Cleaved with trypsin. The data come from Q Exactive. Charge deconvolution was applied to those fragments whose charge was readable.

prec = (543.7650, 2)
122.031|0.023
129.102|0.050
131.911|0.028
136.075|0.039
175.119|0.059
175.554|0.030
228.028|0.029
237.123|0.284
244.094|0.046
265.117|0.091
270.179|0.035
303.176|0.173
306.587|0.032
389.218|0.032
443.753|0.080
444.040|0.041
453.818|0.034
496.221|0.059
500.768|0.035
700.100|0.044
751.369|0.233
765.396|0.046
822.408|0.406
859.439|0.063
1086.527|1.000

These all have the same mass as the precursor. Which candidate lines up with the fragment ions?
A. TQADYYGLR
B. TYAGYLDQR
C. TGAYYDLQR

Result: B, TYAGYLDQR. Matched b and y ions stand at 1 for A, 5 for B and 2 for C.

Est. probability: 0.99
Peaks accounted for: 136.075 is imm(Y), 175.119 is y1, 237.123 is a2, 265.117 is b2, 303.176 is y2, 751.369 is y6, 822.408 is y7